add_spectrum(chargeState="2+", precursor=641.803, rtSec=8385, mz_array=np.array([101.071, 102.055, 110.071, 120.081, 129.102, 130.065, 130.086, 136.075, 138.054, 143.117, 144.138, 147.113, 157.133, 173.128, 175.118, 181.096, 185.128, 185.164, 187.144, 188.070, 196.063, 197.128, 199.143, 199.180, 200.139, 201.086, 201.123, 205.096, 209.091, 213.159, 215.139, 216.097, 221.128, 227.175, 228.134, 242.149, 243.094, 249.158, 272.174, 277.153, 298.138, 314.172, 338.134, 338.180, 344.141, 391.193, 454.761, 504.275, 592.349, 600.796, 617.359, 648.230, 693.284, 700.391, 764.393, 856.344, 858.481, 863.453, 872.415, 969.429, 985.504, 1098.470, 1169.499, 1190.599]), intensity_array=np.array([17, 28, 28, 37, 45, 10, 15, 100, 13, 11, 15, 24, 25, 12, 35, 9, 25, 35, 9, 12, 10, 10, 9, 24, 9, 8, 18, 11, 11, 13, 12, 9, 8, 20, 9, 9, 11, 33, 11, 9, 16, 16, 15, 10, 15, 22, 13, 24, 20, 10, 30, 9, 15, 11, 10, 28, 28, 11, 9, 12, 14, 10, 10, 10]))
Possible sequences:
- IAELYEEEMR [secure]
Elemental formula: C55H87N13O20S; Intensity explained: 27%; Bond coverage: 6 of 9; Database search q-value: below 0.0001; Protein match: Desmin (desma, F1R8W3); Residues: 145-154; Organism: Danio rerio; Stretches of unproven order: E6-M9
Fragment annotation:
  102.055 imm E
  136.075 imm Y
  157.133 a2
  175.118 y1
  185.128 b2
  314.172 b3
  693.284 y5
  856.344 y6
  969.429 y7
  1098.470 y8
  1169.499 y9
Probable co-eluting peptide: EPEYM(ox)LLSER [z=2] - y3 391.193, y4 504.275, y5 617.359, y6 764.393

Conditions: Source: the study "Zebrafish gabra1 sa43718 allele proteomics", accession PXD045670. The sample derives from Danio rerio. Sample details: material: whole brain homogenate. Digestion protease: trypsin. The peptides were measured on Q Exactive.